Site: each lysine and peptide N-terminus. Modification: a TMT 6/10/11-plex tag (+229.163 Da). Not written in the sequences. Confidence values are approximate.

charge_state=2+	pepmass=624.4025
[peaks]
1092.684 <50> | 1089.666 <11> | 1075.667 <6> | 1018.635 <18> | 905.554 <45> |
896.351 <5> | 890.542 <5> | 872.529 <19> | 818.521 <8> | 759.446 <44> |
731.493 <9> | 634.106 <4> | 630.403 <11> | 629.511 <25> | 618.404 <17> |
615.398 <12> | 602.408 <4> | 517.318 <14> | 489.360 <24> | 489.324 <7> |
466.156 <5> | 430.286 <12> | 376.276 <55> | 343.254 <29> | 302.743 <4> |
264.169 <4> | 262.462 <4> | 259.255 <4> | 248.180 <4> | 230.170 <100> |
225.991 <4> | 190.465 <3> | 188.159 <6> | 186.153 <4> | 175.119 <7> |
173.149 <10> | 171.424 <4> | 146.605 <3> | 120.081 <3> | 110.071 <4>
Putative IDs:
- ISSLEIK | 99%
PTMs: only the fixed ones
Error: +0.2 ppm
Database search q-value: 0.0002
Source protein: Coiled-coil domain containing 91 (CCDC91, A0A8C0Z1A2)
Location: 138-144
Taxon: Canis lupus
Order not fixed by the main ion series: none
Annotation:
230.170,whole tag
343.254,b1
376.276,y1
430.286,b2
489.324,a3
489.360,y2
517.318,b3
602.408,a4
615.398,prec-H2O(2+)
618.404,y3
630.403,b4
731.493,y4
759.446,b5
818.521,y5
872.529,b6
905.554,y6

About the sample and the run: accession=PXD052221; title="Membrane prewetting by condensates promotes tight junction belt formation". Derived from Canis lupus familiaris. The sample: strain: MDCK-II. Digested with trypsin. The mass spectrometer used for acquisition was Orbitrap Fusion Lumos.